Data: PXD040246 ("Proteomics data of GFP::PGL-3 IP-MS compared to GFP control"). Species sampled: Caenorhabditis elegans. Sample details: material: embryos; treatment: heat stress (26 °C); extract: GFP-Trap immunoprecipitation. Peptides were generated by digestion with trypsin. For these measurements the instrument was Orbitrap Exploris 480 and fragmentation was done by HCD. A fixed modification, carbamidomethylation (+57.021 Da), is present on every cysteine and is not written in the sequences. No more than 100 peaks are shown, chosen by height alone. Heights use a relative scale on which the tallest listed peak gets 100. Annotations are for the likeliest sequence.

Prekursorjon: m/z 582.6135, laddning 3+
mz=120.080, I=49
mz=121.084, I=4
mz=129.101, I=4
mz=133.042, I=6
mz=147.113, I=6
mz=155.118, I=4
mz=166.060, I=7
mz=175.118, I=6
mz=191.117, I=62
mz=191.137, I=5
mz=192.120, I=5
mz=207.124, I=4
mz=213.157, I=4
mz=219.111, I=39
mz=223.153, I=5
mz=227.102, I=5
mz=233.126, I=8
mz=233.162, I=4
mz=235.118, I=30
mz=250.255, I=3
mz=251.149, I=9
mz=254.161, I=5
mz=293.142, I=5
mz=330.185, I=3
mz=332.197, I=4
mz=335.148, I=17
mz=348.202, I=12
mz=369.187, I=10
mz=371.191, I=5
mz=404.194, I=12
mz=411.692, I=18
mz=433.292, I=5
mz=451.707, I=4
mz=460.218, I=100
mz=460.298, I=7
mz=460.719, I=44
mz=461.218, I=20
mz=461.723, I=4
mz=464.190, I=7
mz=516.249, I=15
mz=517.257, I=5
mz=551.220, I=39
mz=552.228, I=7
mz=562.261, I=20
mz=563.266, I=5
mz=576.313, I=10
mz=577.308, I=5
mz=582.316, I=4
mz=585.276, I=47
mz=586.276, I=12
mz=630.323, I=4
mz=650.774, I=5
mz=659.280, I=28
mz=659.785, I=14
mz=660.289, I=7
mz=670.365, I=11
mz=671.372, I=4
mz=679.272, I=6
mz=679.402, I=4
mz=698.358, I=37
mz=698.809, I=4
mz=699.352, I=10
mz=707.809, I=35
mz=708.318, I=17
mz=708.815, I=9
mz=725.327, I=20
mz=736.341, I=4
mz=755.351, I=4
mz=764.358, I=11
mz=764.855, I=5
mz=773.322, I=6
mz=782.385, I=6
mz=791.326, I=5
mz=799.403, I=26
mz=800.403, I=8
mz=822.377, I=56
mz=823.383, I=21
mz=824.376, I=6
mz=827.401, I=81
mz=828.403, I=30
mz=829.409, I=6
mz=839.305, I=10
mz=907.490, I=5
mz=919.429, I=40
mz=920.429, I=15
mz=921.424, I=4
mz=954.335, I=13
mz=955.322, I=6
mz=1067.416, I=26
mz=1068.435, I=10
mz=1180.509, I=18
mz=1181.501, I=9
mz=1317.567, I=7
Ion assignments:
mz,ion
120.08,F immonium
121.08,F immonium isotope
133.04,C(cam) immonium
175.12,y1
191.12,a2
192.12,a2 isotope
219.11,b2
332.20,b3
335.15,y2
348.20,internal-LPH
464.19,y3
551.22,y4
552.23,y4 isotope
576.31,internal-PHILD
650.77,y10-NH3++
659.28,y10++
659.79,y10++ isotope
660.29,y10++ 2nd isotope
679.27,y5
679.40,b6
698.81,y11-H2O++
707.81,y11++
736.34,internal-PHILDC
755.35,y12-H2O++
764.36,y12++
764.86,y12++ isotope
839.31,y6
907.49,b8
954.34,y7
1067.42,y8
1180.51,y9
1317.57,y10
Rank 1: AFLPHILDCQSECR
Confidence: 90%
Alternatives: none found
PTMs: only the fixed ones
Calculated monoisotopic mass: 1744.8025 Da
Bonds covered: 12 of 13
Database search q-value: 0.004
Precursor neutral mass: 1744.819 Da
Cleavage: one end was not made by the enzyme